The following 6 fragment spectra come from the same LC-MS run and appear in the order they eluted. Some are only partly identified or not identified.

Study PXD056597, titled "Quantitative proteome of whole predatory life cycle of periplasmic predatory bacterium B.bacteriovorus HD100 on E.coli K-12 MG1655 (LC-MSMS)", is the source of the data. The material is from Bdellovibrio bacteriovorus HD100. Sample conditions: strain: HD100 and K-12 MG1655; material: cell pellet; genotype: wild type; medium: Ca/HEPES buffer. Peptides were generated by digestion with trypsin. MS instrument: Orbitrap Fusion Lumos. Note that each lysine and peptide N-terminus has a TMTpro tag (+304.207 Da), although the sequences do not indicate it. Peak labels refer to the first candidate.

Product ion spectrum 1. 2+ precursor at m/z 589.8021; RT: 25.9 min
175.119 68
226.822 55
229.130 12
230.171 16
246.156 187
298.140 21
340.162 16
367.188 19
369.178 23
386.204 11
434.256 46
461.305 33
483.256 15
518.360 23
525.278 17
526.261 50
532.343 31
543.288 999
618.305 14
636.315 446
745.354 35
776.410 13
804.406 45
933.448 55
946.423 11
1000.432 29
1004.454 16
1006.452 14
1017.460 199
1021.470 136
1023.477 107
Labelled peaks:
ion	m/z
y(1)	175.119
y(2)-NH3	229.130
y(2)	246.156
internal-PAE	298.140
internal-PAEA	369.178
b(1)	434.256
y(5)-H2O	525.278
y(5)-NH3	526.261
y(5)	543.288
b(3)-H2O	618.305
b(3)	636.315
a(5)	776.410
b(5)	804.406
b(6)	933.448
What it could be:
1. ESDPAEAR: near certain
Mods: only the fixed ones
Matched intensity: 72%
Protein: DNA topoisomerase (ATP-hydrolyzing) (top6A, Q6MJB7)
Species: Bdellovibrio bacteriovorus
Precursor neutral mass: 1177.590 Da

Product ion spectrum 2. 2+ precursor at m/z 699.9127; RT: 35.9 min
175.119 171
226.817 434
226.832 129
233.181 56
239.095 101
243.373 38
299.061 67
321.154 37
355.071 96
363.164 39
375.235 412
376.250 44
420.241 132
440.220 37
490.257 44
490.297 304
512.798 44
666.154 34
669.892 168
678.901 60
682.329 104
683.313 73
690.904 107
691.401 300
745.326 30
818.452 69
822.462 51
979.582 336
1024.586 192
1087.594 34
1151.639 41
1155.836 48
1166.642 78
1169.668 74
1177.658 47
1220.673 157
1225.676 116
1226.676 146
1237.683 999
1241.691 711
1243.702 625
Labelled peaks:
ion	m/z
y(1)	175.119
y(3)	375.235
b(1)	420.241
y(4)	490.257
y(6)²⁺	490.297
b(4)²⁺	512.798
p-H2O²⁺	690.904
p-NH3²⁺	691.401
y(6)	979.582
b(4)	1024.586
What it could be:
1. DGKDSLR: likely
Precursor neutral mass: 1397.811 Da

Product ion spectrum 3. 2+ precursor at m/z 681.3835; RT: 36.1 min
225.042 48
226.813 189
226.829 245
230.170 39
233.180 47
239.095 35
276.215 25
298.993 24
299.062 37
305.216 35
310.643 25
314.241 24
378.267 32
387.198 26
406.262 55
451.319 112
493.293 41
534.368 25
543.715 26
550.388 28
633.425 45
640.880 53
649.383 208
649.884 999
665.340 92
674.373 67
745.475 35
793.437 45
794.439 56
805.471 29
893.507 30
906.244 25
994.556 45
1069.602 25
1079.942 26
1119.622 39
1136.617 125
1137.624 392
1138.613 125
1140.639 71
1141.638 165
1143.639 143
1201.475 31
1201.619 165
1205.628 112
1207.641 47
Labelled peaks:
ion	m/z
tag ion	305.216
a(1)	378.267
b(1)	406.262
y(1)	451.319
b(2)	493.293
y(2)	550.388
y(3)-CH4SO	633.425
p-CH4SO²⁺	649.383
b(4)	665.340
y(4)-H2O	794.439
y(5)-CH4SO	805.471
What it could be:
1. TSGDM[+15.9949]VK: very likely
Mods: oxidation on M5
Matched intensity: 17%
Precursor neutral mass: 1360.752 Da

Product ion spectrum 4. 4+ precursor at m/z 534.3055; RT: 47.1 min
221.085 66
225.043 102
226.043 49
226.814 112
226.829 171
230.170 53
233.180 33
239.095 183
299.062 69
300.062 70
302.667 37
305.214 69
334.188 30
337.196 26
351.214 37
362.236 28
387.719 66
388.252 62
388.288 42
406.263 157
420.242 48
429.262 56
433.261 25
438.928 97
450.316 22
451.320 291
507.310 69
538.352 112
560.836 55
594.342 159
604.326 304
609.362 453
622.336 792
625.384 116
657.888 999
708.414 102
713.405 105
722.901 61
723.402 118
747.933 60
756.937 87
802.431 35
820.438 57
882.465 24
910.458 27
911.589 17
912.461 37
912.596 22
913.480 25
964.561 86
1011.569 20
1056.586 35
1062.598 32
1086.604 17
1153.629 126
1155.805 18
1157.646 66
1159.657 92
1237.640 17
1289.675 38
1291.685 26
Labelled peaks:
ion	m/z
tag ion	305.214
internal-PPR	351.214
b(1)	406.263
y(9)³⁺	438.928
y(1)	451.320
a(2)	507.310
y(2)	538.352
y(7)²⁺	560.836
a(3)	594.342
b(3)-H2O	604.326
y(8)²⁺	609.362
b(3)	622.336
y(3)	625.384
y(9)²⁺	657.888
y(10)²⁺	708.414
y(11)-H2O²⁺	747.933
y(11)²⁺	756.937
b(5)-H2O	802.431
b(5)	820.438
y(6)	964.561
What it could be:
1. TESPTPPRPLESSK: near certain
Mods: only the fixed ones
Matched intensity: 65%
Protein: Outer membrane protein beta-barrel domain-containing protein (Bd3226, Q6MID6)
Species: Bdellovibrio bacteriovorus
Precursor neutral mass: 2133.193 Da

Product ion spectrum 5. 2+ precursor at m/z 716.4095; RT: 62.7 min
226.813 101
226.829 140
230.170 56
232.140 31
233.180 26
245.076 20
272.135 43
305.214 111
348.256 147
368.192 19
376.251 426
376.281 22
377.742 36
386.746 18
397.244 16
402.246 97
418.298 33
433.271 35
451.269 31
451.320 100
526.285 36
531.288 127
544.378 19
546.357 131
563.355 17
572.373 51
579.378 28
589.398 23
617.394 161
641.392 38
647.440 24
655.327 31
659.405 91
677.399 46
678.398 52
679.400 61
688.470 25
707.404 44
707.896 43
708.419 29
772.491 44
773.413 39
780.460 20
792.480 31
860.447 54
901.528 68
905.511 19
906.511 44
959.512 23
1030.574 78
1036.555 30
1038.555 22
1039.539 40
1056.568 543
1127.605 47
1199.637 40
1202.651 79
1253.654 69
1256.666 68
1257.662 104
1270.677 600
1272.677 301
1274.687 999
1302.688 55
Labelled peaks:
ion	m/z
y(2)-NH3	272.135
tag ion	305.214
a(1)	348.256
b(1)	376.251
internal-PVSL	397.244
y(3)	402.246
internal-PVSLE	526.285
y(4)	531.288
a(3)	544.378
b(3)	572.373
b(4)-H2O	641.392
internal-PVSLEE	655.327
b(4)	659.405
p-H2O²⁺	707.404
p-NH3²⁺	707.896
b(5)	772.491
y(6)	773.413
y(7)	860.447
b(6)	901.528
y(8)	959.512
b(7)	1030.574
y(9)-H2O	1038.555
y(9)-NH3	1039.539
y(9)	1056.568
What it could be:
1. APVSLEELNR: near certain
Mods: only the fixed ones
Matched intensity: 37%
Protein: Solute-binding protein family 3/N-terminal domain-containing protein (Bd1786, Q6MM58)
Species: Bdellovibrio bacteriovorus
Precursor neutral mass: 1430.804 Da

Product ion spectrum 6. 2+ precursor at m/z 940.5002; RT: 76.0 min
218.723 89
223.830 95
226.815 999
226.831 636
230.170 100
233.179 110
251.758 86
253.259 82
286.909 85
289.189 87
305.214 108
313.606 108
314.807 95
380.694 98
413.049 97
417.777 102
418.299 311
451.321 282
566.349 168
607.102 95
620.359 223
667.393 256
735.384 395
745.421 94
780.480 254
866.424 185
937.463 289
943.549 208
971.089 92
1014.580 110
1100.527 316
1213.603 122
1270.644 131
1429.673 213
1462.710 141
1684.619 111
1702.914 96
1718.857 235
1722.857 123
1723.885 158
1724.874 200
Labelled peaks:
ion	m/z
tag ion	305.214
b(1)	418.299
y(1)	451.321
y(2)	566.349
b(3)	620.359
y(3)	667.393
b(4)	735.384
y(4)	780.480
b(5)	866.424
b(6)	937.463
y(5)	943.549
y(6)	1014.580
b(7)	1100.527
b(8)	1213.603
b(10)	1429.673
y(10)	1462.710
What it could be:
1. ISDDMAYLTDK: near certain
Mods: only the fixed ones
Matched intensity: 46%
Protein: ABC-type organic solvent resistance transport system substrate-bindin protein (Bd3803, Q6MGW6)
Species: Bdellovibrio bacteriovorus
Precursor neutral mass: 1878.986 Da